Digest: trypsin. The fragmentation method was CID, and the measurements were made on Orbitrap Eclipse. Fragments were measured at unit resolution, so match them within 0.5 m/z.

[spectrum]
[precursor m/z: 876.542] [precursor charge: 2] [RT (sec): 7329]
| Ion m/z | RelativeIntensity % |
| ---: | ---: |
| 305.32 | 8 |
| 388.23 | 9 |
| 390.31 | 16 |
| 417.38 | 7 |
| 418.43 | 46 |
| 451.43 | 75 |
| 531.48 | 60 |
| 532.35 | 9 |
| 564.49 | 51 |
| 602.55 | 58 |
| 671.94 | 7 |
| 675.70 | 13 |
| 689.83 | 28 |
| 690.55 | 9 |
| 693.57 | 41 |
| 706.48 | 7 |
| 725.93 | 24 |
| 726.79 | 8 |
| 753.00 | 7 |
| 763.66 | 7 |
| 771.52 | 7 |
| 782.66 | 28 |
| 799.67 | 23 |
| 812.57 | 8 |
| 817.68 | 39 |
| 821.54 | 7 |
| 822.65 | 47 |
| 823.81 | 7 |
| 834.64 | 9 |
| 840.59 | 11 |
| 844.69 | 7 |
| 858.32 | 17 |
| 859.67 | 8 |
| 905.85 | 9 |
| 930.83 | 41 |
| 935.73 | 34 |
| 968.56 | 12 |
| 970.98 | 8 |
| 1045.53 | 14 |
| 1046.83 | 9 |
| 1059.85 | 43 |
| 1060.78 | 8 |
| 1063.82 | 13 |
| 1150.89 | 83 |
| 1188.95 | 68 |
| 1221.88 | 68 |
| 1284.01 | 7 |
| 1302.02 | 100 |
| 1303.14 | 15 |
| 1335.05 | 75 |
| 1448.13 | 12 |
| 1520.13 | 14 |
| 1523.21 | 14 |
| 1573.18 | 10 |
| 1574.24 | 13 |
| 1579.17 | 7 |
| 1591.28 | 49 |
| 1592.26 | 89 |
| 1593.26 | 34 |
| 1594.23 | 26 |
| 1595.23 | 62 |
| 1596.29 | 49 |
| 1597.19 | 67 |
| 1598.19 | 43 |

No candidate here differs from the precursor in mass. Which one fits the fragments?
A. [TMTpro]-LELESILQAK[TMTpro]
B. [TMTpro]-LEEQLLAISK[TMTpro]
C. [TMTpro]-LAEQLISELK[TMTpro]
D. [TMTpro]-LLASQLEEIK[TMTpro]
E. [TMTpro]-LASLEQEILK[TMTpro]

Candidate D. Matched b and y fragment ions: 5 for A, 4 for B, 9 for C, 18 for D and 9 for E.

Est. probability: 0.99
Assigned peaks: 1302.02 b9, 1150.89 y7, 1335.05 y9, 451.43 y1, 1221.88 y8, 1188.95 b8, 531.48 b2, 602.55 b3, 564.49 y2, 822.65 y4, 418.43 b1, 1059.85 b7, 930.83 b6, 693.57 y3, 817.68 b5, 935.73 y5, 689.83 b4, 799.67 b5-H2O, 390.31 a1, 1303.14 b9 13C, 1063.82 y6, 675.70 y3-H2O, 1046.83 y6-NH3, 532.35 b2 13C, 1060.78 b7 13C, 823.81 y4 13C, 1284.01 b9-H2O